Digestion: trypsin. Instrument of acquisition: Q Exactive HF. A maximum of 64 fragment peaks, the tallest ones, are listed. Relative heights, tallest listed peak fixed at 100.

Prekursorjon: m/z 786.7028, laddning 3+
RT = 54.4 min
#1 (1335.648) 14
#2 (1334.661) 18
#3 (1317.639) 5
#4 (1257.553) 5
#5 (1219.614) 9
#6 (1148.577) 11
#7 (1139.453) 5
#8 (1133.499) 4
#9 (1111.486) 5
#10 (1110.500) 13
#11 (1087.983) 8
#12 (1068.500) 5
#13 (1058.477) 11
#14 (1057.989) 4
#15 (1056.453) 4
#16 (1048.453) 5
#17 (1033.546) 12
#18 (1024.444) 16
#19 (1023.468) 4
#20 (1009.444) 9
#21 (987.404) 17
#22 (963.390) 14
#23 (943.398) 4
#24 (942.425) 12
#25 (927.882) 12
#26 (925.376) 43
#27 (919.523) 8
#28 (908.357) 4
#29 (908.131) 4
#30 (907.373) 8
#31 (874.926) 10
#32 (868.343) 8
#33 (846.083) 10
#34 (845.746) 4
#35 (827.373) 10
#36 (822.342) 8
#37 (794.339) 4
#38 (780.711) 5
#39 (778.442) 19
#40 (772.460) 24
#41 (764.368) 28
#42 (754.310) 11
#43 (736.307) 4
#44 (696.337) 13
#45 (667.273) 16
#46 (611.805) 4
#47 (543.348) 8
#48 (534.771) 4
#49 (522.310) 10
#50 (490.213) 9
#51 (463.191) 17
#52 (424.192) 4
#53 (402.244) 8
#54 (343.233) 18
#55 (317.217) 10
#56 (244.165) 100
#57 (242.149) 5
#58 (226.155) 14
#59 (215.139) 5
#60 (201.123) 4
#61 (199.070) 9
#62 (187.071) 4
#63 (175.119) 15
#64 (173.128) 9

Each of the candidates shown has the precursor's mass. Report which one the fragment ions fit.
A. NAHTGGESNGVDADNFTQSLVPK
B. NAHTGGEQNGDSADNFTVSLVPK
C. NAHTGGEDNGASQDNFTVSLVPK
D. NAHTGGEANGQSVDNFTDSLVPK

A, sequence NAHTGGESNGVDADNFTQSLVPK.

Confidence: 0.99
Peak identities: 173.128 (int SL-CO); 187.071 (int GE); 201.123 (int SL); 226.155 (y2-H2O); 244.165 (y2); 343.233 (y3); 424.192 (b4); 463.191 (b10++); 543.348 (y5); 667.273 (b7); 736.307 (b8-H2O); 754.310 (b8); 772.460 (y7); 780.711 (p-H2O+++); 868.343 (b9); 907.373 (b10-H2O); 908.357 (b10-NH3); 919.523 (y8); 925.376 (b10); 943.398 (b19-NH3++); 1024.444 (b11); 1057.989 (b21++); 1139.453 (b12); 1148.577 (y10); 1219.614 (y11); 1317.639 (y12-NH3); 1334.661 (y12)